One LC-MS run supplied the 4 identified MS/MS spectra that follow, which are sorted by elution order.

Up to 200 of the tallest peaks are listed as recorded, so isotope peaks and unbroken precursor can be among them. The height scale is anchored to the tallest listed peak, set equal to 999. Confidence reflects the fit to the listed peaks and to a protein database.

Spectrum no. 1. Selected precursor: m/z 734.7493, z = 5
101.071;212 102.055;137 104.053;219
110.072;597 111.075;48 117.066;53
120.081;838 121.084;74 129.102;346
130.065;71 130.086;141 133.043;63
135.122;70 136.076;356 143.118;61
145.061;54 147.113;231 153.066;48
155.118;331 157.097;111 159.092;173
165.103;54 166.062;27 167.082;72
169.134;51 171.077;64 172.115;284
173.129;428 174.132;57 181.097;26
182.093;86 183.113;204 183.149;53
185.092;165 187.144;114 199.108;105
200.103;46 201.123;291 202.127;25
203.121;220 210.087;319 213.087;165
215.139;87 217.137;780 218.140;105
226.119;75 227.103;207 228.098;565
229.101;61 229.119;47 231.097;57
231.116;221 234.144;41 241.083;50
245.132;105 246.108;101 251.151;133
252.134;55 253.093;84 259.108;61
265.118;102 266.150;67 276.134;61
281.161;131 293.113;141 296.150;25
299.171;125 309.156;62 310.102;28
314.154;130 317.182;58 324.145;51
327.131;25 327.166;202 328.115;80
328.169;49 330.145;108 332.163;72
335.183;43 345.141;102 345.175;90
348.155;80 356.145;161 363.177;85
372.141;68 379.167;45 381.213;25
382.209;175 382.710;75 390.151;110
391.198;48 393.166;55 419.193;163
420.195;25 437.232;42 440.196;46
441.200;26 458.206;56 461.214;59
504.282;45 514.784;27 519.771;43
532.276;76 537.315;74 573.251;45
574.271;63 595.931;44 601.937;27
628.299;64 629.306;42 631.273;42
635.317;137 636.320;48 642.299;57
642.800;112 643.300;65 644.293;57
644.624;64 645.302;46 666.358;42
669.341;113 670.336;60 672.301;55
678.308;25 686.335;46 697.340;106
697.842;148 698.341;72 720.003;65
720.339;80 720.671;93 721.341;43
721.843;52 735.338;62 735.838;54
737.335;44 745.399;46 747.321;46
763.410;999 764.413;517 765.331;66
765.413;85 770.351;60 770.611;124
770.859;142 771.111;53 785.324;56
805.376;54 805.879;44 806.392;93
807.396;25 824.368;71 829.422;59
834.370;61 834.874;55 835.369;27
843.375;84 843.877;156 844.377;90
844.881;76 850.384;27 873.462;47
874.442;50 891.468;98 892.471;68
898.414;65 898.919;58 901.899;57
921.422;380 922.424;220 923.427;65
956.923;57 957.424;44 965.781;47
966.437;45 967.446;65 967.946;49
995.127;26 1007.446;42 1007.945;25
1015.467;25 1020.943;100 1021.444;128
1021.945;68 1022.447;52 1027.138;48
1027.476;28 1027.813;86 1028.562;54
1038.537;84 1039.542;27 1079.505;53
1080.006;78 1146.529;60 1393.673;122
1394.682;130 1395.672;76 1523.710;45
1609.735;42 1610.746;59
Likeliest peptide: GSTVMIPSYALHHDPQHWSEPEEFQPERFSK with an M+3 precursor - 85%
Bonds covered: 16 of 30; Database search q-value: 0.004; Protein's organism: Mus musculus
Ions assigned: 101.071 -> imm Q; 102.055 -> imm E; 104.053 -> imm M; 110.072 -> imm H; 111.075 -> imm H M+1; 117.066 -> a2; 120.081 -> imm F; 121.084 -> imm F M+1; 129.102 -> y1-H2O; 130.086 -> y1-NH3; 136.076 -> imm Y; 145.061 -> b2; 147.113 -> y1; 159.092 -> imm W; 228.098 -> b3-H2O; 229.101 -> b3-H2O M+1; 234.144 -> y2; 246.108 -> b3; 314.154 -> internal-TVM-H2O; 317.182 -> a4; 327.166 -> b4-H2O; 328.169 -> b4-H2O M+1; 330.145 -> internal-PSY-H2O; 332.163 -> internal-TVM; 345.175 -> b4; 348.155 -> internal-PSY; 356.145 -> internal-EPE; 363.177 -> internal-PQH; 381.213 -> y3; 382.209 -> y6 2+; 382.710 -> y6 2+ M+1; 390.151 -> internal-HHD; 419.193 -> internal-STVM; 420.195 -> internal-STVM M+1; 437.232 -> y7-H2O 2+; 458.206 -> b5-H2O; 519.771 -> y8 2+; 532.276 -> internal-PSYAL; 537.315 -> y4; 631.273 -> internal-PEEFQ; 666.358 -> y5; 697.340 -> y11 2+; 697.842 -> b13 2+; 698.341 -> b13 2+ M+1; 720.003 -> y17 3+; 720.339 -> y17 3+ M+1; 720.671 -> y17 3+ M+2; 745.399 -> y6-H2O; 763.410 -> y6; 764.413 -> y6 M+1; 765.331 -> internal-PQHWSE; 765.413 -> y6 M+2; 805.376 -> y13 2+; 805.879 -> y13 2+ M+1; 873.462 -> y7-H2O; 874.442 -> y7-NH3; 891.468 -> y7; 892.471 -> y7 M+1; 898.414 -> y14 2+; 898.919 -> y14 2+ M+1; 1038.537 -> y8; 1039.542 -> y8 M+1; 1079.505 -> y17 2+; 1080.006 -> y17 2+ M+1; 1393.673 -> y11; 1394.682 -> b13; 1609.735 -> y13; 1610.746 -> y13 M+1

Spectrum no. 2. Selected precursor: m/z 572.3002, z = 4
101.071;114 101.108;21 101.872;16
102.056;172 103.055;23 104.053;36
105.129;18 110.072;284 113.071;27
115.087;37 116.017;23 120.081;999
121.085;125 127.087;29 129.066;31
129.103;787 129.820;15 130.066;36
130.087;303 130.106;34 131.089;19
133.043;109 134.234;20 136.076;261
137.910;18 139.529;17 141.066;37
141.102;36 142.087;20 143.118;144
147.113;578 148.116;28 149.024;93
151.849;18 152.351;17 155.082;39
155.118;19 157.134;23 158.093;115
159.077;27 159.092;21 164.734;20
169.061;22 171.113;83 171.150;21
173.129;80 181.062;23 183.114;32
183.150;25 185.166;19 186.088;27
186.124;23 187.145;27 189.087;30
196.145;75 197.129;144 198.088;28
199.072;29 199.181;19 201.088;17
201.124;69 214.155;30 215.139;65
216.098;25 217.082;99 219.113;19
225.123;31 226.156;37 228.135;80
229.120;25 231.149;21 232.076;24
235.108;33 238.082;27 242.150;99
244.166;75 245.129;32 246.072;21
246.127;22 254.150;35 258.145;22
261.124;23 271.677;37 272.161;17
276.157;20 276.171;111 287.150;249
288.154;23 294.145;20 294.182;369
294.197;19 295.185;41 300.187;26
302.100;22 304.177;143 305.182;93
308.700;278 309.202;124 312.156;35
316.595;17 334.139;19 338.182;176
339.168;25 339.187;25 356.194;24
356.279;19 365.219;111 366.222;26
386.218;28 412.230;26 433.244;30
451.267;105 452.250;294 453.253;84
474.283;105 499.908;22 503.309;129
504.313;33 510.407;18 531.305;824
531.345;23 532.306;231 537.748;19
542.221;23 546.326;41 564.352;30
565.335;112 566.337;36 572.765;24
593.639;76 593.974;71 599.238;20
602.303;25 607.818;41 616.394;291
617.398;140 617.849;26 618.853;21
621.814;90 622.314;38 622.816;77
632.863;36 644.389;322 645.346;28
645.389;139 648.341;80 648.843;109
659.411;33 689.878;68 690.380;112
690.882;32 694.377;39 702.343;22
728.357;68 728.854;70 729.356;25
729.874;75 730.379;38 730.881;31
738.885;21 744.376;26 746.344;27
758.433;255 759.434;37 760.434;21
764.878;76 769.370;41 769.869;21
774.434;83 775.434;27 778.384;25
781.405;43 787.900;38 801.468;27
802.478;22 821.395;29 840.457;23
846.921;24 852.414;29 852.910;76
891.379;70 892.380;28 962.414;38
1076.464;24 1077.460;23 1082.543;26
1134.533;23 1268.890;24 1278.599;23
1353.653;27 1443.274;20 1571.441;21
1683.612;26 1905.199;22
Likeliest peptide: FRVAGINAC[+57.0215]GRGPFSEISAFK with an M+2 precursor - 99%
Bonds covered: 14 of 20; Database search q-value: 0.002; Protein's organism: Mus musculus
Ions assigned: 101.071 -> internal-AG-CO; 101.108 -> imm K; 102.056 -> imm E; 120.081 -> imm F; 121.085 -> imm F M+1; 127.087 -> internal-GP-CO; 129.066 -> internal-AG; 129.103 -> y1-H2O; 130.087 -> y1-NH3; 131.089 -> y1-NH3 M+1; 133.043 -> imm C(cam); 141.066 -> internal-SA-H2O; 143.118 -> internal-VA-CO; 147.113 -> y1; 148.116 -> y1 M+1; 155.082 -> internal-GP; 158.093 -> internal-NA-CO; 159.077 -> internal-SA; 171.113 -> internal-VA; 173.129 -> internal-IS-CO; 183.114 -> y3 2+; 186.088 -> internal-NA; 189.087 -> internal-SE-CO; 199.072 -> internal-SE-H2O; 201.124 -> internal-IS; 217.082 -> internal-SE; 219.113 -> internal-AF; 228.135 -> internal-IN; 232.076 -> internal-AC[+57.0215]; 235.108 -> internal-FS; 242.150 -> internal-AGI; 245.129 -> internal-PF; 254.150 -> internal-ISA-H2O; 272.161 -> internal-ISA; 276.171 -> y2-H2O; 287.150 -> b2-NH3; 288.154 -> b2-NH3 M+1; 294.182 -> y2; 295.185 -> y2 M+1; 304.177 -> b2; 356.194 -> internal-AGIN; 365.219 -> y3; 366.222 -> y3 M+1; 386.218 -> b3-NH3; 452.250 -> y4; 453.253 -> y4 M+1; 474.283 -> b4; 503.309 -> a5; 504.313 -> a5 M+1; 531.305 -> b5; 532.306 -> b5 M+1; 565.335 -> y5; 566.337 -> y5 M+1; 616.394 -> a6; 617.398 -> a6 M+1; 621.814 -> b12-NH3 2+; 622.314 -> b12-NH3 2+ M+1; 622.816 -> b12-NH3 2+ M+2; 644.389 -> b6; 645.389 -> b6 M+1; 648.341 -> y12 2+; 648.843 -> y12 2+ M+1; 694.377 -> y6; 728.357 -> y13 2+; 728.854 -> y13 2+ M+1; 729.356 -> y13 2+ M+2; 758.433 -> b7; 759.434 -> b7 M+1; 760.434 -> b7 M+2; 781.405 -> y7

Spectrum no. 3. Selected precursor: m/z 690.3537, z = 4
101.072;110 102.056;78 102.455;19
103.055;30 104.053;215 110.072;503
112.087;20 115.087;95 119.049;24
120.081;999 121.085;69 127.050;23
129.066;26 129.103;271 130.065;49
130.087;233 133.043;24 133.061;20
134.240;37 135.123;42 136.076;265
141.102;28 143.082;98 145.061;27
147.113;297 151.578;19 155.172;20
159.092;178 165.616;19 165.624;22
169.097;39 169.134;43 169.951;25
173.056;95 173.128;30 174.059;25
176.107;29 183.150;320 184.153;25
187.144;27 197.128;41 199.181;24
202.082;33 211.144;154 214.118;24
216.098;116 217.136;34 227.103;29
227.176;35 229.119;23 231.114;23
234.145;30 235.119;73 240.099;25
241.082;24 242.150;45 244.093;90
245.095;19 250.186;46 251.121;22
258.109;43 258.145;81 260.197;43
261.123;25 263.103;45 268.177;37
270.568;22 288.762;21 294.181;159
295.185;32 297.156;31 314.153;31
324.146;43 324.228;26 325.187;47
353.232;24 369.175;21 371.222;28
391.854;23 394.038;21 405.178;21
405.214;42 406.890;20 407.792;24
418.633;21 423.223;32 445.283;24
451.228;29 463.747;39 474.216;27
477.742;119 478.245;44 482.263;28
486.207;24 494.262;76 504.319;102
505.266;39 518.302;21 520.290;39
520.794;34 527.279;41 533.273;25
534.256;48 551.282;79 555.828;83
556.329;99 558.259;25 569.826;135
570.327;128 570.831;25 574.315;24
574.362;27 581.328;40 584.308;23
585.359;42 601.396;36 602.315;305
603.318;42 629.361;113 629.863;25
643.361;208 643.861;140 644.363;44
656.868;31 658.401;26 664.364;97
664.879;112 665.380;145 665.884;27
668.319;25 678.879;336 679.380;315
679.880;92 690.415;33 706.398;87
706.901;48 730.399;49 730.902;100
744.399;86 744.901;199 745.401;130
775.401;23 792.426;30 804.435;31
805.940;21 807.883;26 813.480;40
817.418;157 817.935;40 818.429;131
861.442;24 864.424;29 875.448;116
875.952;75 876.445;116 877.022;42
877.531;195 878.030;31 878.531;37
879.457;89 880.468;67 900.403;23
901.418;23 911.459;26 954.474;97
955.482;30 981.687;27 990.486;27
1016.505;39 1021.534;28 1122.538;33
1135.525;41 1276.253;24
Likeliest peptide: KRPQRATSNVFAMFDQSQIQEFK with an M+2 precursor - 98%
Bonds covered: 14 of 22; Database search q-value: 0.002
Ions assigned: 101.072 -> imm Q; 102.056 -> imm E; 104.053 -> imm M; 112.087 -> imm R-NH3; 120.081 -> imm F; 121.085 -> imm F M+1; 129.103 -> y1-H2O; 130.087 -> y1-NH3; 147.113 -> y1; 268.177 -> b2-NH3; 294.181 -> y2; 295.185 -> y2 M+1; 405.178 -> internal-QEF; 405.214 -> y3-H2O; 423.223 -> y3; 520.290 -> b9 2+; 520.794 -> b9 2+ M+1; 533.273 -> y4-H2O; 534.256 -> y4-NH3; 551.282 -> y4; 569.826 -> b10 2+; 570.327 -> b10 2+ M+1; 570.831 -> b10 2+ M+2; 643.361 -> b11 2+; 643.861 -> b11 2+ M+1; 644.363 -> b11 2+ M+2; 664.364 -> y5; 678.879 -> b12 2+; 679.380 -> b12 2+ M+1; 679.880 -> b12 2+ M+2; 744.399 -> b13 2+; 744.901 -> b13 2+ M+1; 745.401 -> b13 2+ M+2; 775.401 -> y6-NH3; 792.426 -> y6; 817.935 -> b14 2+; 818.429 -> b14 2+ M+1; 861.442 -> y7-H2O; 875.448 -> b15 2+; 875.952 -> b15 2+ M+1; 879.457 -> y7; 880.468 -> y7 M+1; 990.486 -> y8-NH3; 1122.538 -> y9

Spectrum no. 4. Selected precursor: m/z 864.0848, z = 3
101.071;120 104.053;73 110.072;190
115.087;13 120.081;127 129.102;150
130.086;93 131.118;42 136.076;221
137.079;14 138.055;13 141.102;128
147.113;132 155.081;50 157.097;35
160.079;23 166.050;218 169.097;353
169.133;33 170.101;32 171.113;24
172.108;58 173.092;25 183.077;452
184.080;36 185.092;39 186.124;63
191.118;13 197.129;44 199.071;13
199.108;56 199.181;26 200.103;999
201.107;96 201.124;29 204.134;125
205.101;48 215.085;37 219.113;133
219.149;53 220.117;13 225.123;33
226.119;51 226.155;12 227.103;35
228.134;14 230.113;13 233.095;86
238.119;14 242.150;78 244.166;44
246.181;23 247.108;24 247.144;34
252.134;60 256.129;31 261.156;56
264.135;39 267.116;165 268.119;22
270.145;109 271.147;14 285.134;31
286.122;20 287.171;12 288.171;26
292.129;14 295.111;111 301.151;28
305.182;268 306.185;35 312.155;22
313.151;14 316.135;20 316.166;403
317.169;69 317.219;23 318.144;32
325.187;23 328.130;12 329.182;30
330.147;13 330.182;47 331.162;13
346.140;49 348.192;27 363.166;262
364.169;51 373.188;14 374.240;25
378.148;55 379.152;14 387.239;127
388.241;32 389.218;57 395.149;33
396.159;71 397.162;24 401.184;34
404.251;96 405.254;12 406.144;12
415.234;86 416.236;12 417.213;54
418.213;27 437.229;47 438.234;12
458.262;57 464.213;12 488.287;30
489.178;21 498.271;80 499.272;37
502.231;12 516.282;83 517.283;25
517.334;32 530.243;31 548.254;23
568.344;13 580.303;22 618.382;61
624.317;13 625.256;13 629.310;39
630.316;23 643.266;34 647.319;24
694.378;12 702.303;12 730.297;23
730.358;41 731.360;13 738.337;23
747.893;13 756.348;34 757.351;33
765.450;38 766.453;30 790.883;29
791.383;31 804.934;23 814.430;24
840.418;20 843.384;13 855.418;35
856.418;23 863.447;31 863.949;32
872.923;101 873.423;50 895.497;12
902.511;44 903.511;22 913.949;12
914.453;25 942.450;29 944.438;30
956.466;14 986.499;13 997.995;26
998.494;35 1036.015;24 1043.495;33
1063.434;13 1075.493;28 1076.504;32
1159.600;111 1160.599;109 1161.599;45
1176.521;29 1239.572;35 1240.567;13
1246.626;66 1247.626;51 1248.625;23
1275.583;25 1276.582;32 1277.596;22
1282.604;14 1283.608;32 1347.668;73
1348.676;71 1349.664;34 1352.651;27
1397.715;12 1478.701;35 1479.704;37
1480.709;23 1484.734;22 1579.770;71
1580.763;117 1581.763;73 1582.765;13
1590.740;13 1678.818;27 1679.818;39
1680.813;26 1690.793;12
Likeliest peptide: AQYMTPAFVTMTSPC[+57.0215]HFTLVTGK with an M+2 precursor - 99%
Bonds covered: 16 of 22; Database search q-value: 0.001; Protein's organism: Mus musculus
Ions assigned: 101.071 -> imm Q; 104.053 -> imm M; 110.072 -> imm H; 120.081 -> imm F; 129.102 -> y1-H2O; 130.086 -> y1-NH3; 136.076 -> imm Y; 137.079 -> imm Y M+1; 141.102 -> internal-PA-CO; 147.113 -> y1; 157.097 -> internal-SP-CO; 169.097 -> internal-PA; 170.101 -> internal-PA M+1; 171.113 -> internal-TP-CO; 172.108 -> a2; 183.077 -> b2-NH3; 184.080 -> b2-NH3 M+1; 185.092 -> internal-SP; 186.124 -> y2-H2O; 191.118 -> internal-AF-CO; 199.108 -> internal-TP; 200.103 -> b2; 201.107 -> b2 M+1; 201.124 -> internal-VT; 204.134 -> y2; 205.101 -> internal-MT-CO; 215.085 -> internal-MT-H2O; 219.113 -> internal-AF; 219.149 -> internal-FV-CO; 220.117 -> internal-AF M+1; 233.095 -> internal-MT; 247.144 -> internal-FV; 252.134 -> internal-TPA-H2O; 264.135 -> internal-QY-CO; 267.116 -> internal-YM-CO; 268.119 -> internal-YM-CO M+1; 270.145 -> internal-TPA; 271.147 -> internal-TPA M+1; 285.134 -> internal-HF; 287.171 -> y3-H2O; 292.129 -> internal-QY; 295.111 -> internal-YM; 305.182 -> y3; 306.185 -> y3 M+1; 316.166 -> internal-PAF; 317.169 -> internal-PAF M+1; 330.147 -> internal-MTP; 330.182 -> internal-FVT-H2O; 346.140 -> b3-NH3; 348.192 -> internal-FVT; 363.166 -> b3; 364.169 -> b3 M+1; 378.148 -> internal-YMT-H2O; 379.152 -> internal-YMT-H2O M+1; 395.149 -> internal-PC[+57.0215]H; 396.159 -> internal-YMT; 397.162 -> internal-YMT M+1; 401.184 -> internal-MTPA; 404.251 -> y4; 405.254 -> y4 M+1; 415.234 -> internal-PAFV; 416.236 -> internal-PAFV M+1; 417.213 -> internal-TPAF; 418.213 -> internal-TPAF M+1; 516.282 -> internal-PAFVT; 517.283 -> internal-PAFVT M+1; 517.334 -> y5; 580.303 -> y10 2+; 618.382 -> y6; 643.266 -> internal-PC[+57.0215]HFT; 647.319 -> internal-PAFVTM; 756.348 -> internal-PC[+57.0215]HFTL; 757.351 -> internal-PC[+57.0215]HFTL M+1; 765.450 -> y7; 766.453 -> y7 M+1; 902.511 -> y8; 903.511 -> y8 M+1; 1159.600 -> y10; 1160.599 -> y10 M+1; 1161.599 -> y10 M+2; 1246.626 -> y11; 1247.626 -> y11 M+1; 1248.625 -> y11 M+2; 1347.668 -> y12; 1348.676 -> y12 M+1; 1478.701 -> y13; 1479.704 -> y13 M+1; 1480.709 -> y13 M+2; 1579.770 -> y14; 1580.763 -> y14 M+1; 1581.763 -> y14 M+2; 1582.765 -> y14 M+3; 1678.818 -> y15; 1679.818 -> y15 M+1; 1680.813 -> y15 M+2

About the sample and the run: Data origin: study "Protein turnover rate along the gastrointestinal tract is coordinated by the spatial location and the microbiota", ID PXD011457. The sample is from Mus musculus. The sample: fraction: SAX fraction pH 3. Digestion protease: trypsin. Fragmentation mode: HCD.